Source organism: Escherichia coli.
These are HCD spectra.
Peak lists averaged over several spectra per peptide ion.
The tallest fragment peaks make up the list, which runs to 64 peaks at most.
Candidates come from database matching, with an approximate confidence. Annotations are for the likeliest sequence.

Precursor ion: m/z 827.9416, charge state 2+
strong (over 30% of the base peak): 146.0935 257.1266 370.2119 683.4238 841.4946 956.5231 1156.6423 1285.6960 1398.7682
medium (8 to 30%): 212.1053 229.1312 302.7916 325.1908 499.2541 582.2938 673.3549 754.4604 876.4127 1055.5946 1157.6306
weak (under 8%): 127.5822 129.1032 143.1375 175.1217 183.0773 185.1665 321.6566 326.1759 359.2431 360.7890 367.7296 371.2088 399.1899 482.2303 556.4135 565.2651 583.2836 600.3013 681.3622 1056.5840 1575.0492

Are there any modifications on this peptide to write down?
The answer is yes: carbamidomethylation on the N-terminus.

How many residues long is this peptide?
Length: 15 residues.

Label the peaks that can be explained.
175.12,y1
359.24,y3
683.42,y6
754.46,y7
841.49,y8
956.52,y9
1055.59,y10
1156.64,y11
1285.70,y12
1398.77,y13
257.13,b2
370.21,b3
499.25,b4
600.30,b5
482.23,b4-NH3
582.29,b5-H2O
583.28,b5-NH3
681.36,b6-H2O
229.13,a2
325.19,internal PVQ
371.21,b3 13C
1056.58,y10 13C
1157.63,y11 13C

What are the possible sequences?
[+57.0215]-AQLETVDSAPVQALR [0.99]